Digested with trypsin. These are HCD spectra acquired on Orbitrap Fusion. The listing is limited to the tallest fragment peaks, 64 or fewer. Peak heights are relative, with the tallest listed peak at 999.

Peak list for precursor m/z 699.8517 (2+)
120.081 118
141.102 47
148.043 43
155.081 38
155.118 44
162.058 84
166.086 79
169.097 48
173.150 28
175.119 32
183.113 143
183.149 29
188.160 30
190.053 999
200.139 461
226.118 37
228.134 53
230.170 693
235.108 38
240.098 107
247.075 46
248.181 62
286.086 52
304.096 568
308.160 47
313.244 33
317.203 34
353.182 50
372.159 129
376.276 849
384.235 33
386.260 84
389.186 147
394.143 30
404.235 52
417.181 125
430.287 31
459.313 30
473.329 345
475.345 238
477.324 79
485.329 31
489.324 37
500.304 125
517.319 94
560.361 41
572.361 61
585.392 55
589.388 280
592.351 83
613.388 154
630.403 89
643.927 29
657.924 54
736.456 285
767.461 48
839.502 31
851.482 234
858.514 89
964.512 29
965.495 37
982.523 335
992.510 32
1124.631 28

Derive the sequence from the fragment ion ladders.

The precursor is at m/z 699.8517, its charge is 2+, and its neutral mass is 1397.689 Da.

y ions read from the C-terminal end; the starting point is water plus a proton (19.018):
y1 376.276: +357.258 = K(+229.16)
y2 475.345: +99.069 = V
y3 589.388: +114.043 = N
y4 736.456: +147.068 = F
y5 851.482: +115.026 = D
y6 982.523: +131.041 = M
MH+ minus the last y ion: 416.17 = a stretch of undetermined residues

b series, read from the N-terminus, beginning at a proton (1.007):
b1 190.053: +189.046 = M(+15.99) with the terminal +42.01
b2 304.096: +114.043 = N
b3 417.181: +113.085 = L/I

With a calculated mass of 1397.689 Da, (ac)-M(ox)NIMDFNVK(tmt) is the matched peptide. The steps do not tell L from I, so the letters chosen there are not shown by the ladders.

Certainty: high
Assignments: {"120.081": "F immonium", "162.058": "a1", "190.053": "b1", "200.139": "NI-CO internal", "228.134": "NI internal", "230.170": "cleaved tag", "240.098": "b2-CH4SO", "247.075": "MD internal", "286.086": "b2-H2O", "304.096": "b2", "353.182": "b3-CH4SO", "376.276": "y1", "389.186": "a3", "394.143": "MDF internal", "417.181": "b3", "475.345": "y2", "572.361": "y3-NH3", "589.388": "y3", "736.456": "y4", "851.482": "y5", "964.512": "y6-H2O", "965.495": "y6-NH3", "982.523": "y6"}
Further peaks fit a co-eluting peptide: (tmt)-GVNLPGAAVDLPAVSEK(tmt), 3+, precursor 699.08. Ions: b2 386.260, b3 500.304, y3 592.351, b4 613.388, b6 767.461